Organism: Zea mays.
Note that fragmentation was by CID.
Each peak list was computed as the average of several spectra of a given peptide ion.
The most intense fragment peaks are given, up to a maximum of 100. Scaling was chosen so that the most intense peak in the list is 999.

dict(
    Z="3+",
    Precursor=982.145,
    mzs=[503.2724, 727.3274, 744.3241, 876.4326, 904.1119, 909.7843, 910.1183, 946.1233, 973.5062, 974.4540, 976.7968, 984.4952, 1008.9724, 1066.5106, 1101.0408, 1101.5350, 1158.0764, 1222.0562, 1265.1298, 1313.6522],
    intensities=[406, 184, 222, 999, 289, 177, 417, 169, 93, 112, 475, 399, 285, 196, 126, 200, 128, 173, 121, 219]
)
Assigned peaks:
  503.2724 y5
  1008.9724 y18^2+
  1101.0408 y20^2+ +AL
  1265.1298 y23^2+ +SQL
  1313.6522 y24^2+ +P
  909.7843 y25^3+ +T
  744.3241 b7
  910.1183 y25^3+ M+1
  1101.5350 y20^2+ M+1
Candidate peptides:
1. GC(+57.02)TPSQLALAWVHHQGNDVC(+57.02)PIPGTTK	low